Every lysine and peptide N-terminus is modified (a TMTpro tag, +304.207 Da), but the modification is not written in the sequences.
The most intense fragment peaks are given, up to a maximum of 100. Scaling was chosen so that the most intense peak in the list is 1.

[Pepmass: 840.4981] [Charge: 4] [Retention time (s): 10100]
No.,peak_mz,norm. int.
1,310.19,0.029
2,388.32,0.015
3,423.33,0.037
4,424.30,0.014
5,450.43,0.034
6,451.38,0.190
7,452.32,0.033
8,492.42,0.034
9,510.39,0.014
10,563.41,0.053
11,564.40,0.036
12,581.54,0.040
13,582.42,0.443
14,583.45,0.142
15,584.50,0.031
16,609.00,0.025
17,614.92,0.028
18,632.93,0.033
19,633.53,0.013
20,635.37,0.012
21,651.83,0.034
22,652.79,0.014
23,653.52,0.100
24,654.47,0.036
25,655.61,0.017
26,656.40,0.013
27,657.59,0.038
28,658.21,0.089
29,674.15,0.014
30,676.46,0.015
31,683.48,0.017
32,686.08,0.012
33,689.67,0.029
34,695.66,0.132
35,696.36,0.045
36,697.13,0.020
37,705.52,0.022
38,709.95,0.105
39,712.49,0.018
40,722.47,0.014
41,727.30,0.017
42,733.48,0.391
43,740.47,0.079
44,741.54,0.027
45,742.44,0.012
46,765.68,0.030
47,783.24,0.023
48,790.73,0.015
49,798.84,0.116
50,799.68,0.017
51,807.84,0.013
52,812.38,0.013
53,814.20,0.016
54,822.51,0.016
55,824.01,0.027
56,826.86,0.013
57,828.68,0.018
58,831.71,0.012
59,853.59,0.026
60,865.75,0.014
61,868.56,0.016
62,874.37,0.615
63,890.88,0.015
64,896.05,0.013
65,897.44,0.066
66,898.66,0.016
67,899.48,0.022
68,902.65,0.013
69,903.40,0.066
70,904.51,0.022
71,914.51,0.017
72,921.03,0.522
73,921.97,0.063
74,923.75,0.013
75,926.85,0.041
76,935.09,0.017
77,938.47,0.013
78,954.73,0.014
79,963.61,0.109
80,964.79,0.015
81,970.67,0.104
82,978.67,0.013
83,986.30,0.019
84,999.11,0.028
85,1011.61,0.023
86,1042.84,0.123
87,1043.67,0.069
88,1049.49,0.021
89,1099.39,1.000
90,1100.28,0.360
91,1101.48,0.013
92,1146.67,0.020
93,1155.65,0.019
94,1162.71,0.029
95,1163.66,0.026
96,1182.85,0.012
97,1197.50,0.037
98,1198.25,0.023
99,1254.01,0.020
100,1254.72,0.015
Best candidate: VM[Oxidation]LVNSMNTVKELLPVLISAMK (confidence 0.80) / VMLVNSM[Oxidation]NTVKELLPVLISAMK (confidence 0.20)
The site of the modification is ambiguous.
Species: Homo sapiens; Precursor neutral mass: 3357.963 Da
Ion assignments, taking the likeliest candidate: 451.38 [y1], 452.32 [y1 iso1], 582.42 [y2], 583.45 [y2 iso1], 653.52 [y3], 654.47 [y3 iso1], 740.47 [y4], 741.54 [y4 iso1], 853.59 [y5], 1042.84 [b13²⁺], 1099.39 [b14²⁺], 1162.71 [y8], 1163.66 [y8 iso1], 1197.50 [b16²⁺], 1254.01 [b17²⁺]

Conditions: organism=Homo sapiens. Experimental condition: strain: HEK293T; material: cultured cells; extract: AHA-labelled newly synthesized proteins, streptavidin enrichment. Protein cleavage by trypsin. Instrument: Orbitrap Fusion Lumos; fragmentation: CID. Expect fragment mass errors of up to 0.5 m/z.